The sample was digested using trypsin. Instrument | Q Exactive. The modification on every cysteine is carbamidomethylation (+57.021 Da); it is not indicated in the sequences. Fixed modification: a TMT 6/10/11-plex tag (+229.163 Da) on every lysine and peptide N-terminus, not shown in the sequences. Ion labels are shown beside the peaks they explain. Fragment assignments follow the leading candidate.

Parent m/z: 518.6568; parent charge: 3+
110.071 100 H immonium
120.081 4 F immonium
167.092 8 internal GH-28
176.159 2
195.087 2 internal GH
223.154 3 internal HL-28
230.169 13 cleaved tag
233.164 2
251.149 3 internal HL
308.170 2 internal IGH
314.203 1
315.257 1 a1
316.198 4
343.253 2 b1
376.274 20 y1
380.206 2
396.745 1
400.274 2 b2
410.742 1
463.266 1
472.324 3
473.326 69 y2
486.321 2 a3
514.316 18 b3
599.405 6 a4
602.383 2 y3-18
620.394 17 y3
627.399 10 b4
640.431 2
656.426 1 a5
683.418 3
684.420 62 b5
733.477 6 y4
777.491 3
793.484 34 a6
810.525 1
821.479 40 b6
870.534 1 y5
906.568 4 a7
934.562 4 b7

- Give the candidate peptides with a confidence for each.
  IGNIGHLFPK
Conf.: 0.99

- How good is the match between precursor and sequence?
  m/z (calc) = 518.6571; error = -0.6 ppm.

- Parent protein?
  Alanine--glyoxylate aminotransferase (NEMVEDRAFT_v1g170730, A7SHM7), residues 389 to 398.

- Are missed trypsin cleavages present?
  Count: 0.